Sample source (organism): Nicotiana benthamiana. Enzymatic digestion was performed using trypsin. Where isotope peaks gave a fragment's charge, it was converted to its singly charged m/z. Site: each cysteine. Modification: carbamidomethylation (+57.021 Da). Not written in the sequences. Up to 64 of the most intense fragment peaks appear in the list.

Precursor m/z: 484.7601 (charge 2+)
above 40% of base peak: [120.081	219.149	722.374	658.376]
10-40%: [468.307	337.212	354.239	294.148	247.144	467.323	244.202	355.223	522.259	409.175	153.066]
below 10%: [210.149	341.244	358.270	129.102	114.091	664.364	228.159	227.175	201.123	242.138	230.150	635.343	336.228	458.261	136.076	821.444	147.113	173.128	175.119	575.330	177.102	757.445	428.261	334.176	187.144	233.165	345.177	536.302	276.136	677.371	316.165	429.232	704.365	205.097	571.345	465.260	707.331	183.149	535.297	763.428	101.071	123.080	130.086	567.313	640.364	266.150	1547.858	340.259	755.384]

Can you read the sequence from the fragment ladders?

Converting the precursor at m/z 484.7601 (2+) to neutral mass gives 967.506 Da.

Stepping through the y ions from the C-terminus, beginning from water plus a proton (19.018):
y1 147.113: +128.095 = K
y2 294.148: +147.035 = M(+15.99)
y3 409.175: +115.027 = D
y4 522.259: +113.084 = L/I
y5 635.343: +113.084 = L/I
y6 722.374: +87.031 = S
y7 821.444: +99.070 = V
Whole peptide (MH+) minus the last y ion: 147.07 = F

For the b series, read from the N-terminus and start from a proton (1.007):
b2 247.144: +246.137 = maybe F + V; order not shown
b3 334.176: +87.032 = S

For the matched peptide, FVSLLDM[Oxidation]K, the calculated mass is 967.505 Da. Telling L from I takes more than these masses.

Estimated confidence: confident, 99%
Peak assignments:
120.081  imm F
219.149  a2+
722.374  y6+
658.376  y6-CH4SO+
294.148  y2+
247.144  b2+
522.259  y4+
409.175  y3+
129.102  y1-H2O+
227.175  internal LL
201.123  internal SL
230.150  y2-CH4SO+
635.343  y5+
458.261  y4-CH4SO+
821.444  y7+
147.113  y1+
173.128  internal SL-CO
757.445  y7-CH4SO+
334.176  b3+
345.177  y3-CH4SO+
276.136  y2-H2O+
316.165  b3-H2O+
429.232  internal SLLD
704.365  y6-H2O+
571.345  y5-CH4SO+
130.086  y1-NH3+